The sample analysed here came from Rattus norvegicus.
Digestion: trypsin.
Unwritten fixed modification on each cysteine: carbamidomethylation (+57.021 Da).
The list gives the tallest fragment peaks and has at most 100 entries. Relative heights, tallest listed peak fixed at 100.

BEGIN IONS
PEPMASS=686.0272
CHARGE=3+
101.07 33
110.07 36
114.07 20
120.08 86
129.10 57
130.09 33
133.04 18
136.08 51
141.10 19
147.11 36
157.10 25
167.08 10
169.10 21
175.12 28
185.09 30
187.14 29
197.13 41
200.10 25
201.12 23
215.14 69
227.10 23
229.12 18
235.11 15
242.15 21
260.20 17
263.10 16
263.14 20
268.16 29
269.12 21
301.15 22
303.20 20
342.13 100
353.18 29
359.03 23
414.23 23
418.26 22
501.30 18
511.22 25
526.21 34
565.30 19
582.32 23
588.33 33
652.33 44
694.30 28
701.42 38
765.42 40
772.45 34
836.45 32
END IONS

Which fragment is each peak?
y1 +K 147.11, y2 +I 260.20, y4 +GT 418.26, y5 +M(ox) 565.30, y6 +S 652.33, y7 +L 765.42, y8 +A 836.45, b2 +LT 215.14, b4 +AQ 414.23, b6 +PA 582.32, y1-H2O 129.10, y1-NH3 130.09, y4-NH3++ 201.12, y5-CH4SO 501.30, y6-CH4SO 588.33, y7-CH4SO 701.42, y8-CH4SO 772.45, b2-H2O 197.13, b3-H2O 268.16, a2 187.14, internal-TAQ 301.15, internal-PED 342.13, internal-PAPS 353.18, internal-PSPED 526.21, Q immonium 101.07

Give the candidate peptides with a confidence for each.
#1 LTAQPAPSPEDLALSM(ox)GTIK [99%]